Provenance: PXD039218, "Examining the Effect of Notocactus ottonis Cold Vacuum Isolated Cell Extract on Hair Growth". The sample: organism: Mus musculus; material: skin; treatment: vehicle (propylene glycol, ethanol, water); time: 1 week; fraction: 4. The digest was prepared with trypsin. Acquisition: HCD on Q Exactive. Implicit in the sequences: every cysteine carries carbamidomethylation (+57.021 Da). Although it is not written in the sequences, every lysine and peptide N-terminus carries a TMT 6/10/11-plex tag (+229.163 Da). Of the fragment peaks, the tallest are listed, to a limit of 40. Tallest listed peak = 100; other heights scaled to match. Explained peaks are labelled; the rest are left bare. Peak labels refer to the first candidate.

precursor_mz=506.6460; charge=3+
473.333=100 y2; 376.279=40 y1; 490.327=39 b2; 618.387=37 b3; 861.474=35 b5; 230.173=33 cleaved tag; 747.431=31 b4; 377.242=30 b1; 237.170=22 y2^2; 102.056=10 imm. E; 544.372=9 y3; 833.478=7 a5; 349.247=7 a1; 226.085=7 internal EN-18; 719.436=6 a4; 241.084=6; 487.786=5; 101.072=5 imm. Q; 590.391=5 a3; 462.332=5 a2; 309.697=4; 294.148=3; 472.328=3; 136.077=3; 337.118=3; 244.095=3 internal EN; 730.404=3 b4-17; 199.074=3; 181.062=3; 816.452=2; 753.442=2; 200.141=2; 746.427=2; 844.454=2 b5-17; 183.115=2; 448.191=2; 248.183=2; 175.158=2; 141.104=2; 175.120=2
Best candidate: FLQENLAPK
Match confidence: 0.99
Calculated monoisotopic mass: 1516.9019 Da
Precursor error: +9.4 ppm
Explained intensity: 89%
Protein match: Isovaleryl-CoA dehydrogenase, mitochondrial (Ivd, Q9JHI5)
Location: 57-65
Measured neutral mass: 1516.916 Da
Residues whose order the peaks leave open: none